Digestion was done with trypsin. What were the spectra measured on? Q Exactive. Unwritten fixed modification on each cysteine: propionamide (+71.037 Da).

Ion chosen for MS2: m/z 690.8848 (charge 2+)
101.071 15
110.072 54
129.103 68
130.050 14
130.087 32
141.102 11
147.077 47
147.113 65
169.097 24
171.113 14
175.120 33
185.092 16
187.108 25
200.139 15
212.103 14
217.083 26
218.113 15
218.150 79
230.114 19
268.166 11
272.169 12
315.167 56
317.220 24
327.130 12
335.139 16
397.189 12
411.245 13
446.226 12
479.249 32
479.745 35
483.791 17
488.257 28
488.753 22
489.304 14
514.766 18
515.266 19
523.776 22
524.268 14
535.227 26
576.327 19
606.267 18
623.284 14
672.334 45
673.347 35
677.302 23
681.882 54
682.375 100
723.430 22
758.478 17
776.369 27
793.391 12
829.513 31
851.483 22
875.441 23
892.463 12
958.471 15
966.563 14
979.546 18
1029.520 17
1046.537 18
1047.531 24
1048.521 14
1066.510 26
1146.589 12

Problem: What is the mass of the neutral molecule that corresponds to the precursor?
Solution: By the relation M = (m/z − 1.00728) × 2, M is 1379.755 Da.

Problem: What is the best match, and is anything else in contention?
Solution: QTGGAHAAVVTAVAK
Match probability: 0.99

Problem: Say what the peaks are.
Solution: 101.07 a1, 110.07 imm. H, 129.10 y1-H2O, 130.09 y1-NH3, 147.11 y1, 171.11 int AV, 200.14 y2-H2O, 212.10 b2-H2O, 218.15 y2, 230.11 b2, 317.22 y3, 327.13 b4-NH3, 483.79 y10 2+, 488.26 b11-H2O 2+, 489.30 y5, 523.78 b12-H2O 2+, 524.27 b12-NH3 2+, 535.23 b6-NH3, 576.33 y13 2+, 606.27 b7-NH3, 623.28 b7, 677.30 b8-NH3, 681.88 precursor-H2O 2+, 682.38 precursor-NH3 2+, 758.48 y8, 776.37 b9-NH3, 793.39 b9, 829.51 y9, 875.44 b10-NH3, 892.46 b10, 1046.54 b12-H2O, 1047.53 b12-NH3, 1146.59 b13-NH3

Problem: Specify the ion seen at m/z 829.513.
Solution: m/z 829.513 represents y9, namely the last 9 residues (AAVVTAVAK), charge 1+.